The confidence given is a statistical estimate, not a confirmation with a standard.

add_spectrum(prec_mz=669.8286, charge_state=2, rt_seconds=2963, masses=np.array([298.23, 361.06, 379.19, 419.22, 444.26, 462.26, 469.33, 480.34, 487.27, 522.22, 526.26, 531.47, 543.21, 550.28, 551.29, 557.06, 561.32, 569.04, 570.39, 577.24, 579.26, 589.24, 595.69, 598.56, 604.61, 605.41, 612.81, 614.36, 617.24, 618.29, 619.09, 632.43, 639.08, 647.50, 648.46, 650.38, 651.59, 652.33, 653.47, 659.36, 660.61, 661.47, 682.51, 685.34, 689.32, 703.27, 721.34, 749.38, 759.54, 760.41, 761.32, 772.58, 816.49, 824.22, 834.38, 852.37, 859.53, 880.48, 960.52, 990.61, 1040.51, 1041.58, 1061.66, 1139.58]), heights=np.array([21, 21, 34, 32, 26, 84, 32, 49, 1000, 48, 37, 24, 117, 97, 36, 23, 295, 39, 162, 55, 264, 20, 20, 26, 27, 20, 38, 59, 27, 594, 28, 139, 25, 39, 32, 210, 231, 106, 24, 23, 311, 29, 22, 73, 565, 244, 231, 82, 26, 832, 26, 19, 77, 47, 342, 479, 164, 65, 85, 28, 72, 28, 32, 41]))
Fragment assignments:
487.27	y4
618.29	y5
689.32	y6
760.41	y7
859.53	y8
960.52	y9
1061.66	y10
531.47	y10 2+
612.81	y11 2+
379.19	b4
480.34	b5
579.26	b6
650.38	b7
721.34	b8
852.37	b9
469.33	y4-H2O
361.06	b4-H2O
462.26	b5-H2O
561.32	b6-H2O
703.27	b8-H2O
834.38	b9-H2O
632.43	y12-H2O 2+ or b7-H2O
660.61	p-H2O 2+
761.32	y7 13C
Candidate peptides:
1) GGYTTVAAMPNTR | firm
Modifications: none
Elemental formula: C56H91N17O19S
Calculated monoisotopic mass: 1337.6398 Da
Error: +2.1 ppm
Explained intensity: 75%
Bonds covered: 8 of 12
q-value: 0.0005
From protein: Dihydroorotase (pyrC, P25995)
Residues: 83-95
Organism: Bacillus subtilis
Stretches of unproven order: P10-R13

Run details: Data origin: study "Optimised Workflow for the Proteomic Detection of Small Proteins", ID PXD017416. Source species: Bacillus subtilis subsp. subtilis str. 168. The sample: strain: 168 trp+; material: cells; extract: trypsin digest; method: LTQ Orbitrap Elite, CID. The sample was digested using trypsin. The experiment used CID for fragmentation. Fragment tolerance: 0.5 m/z.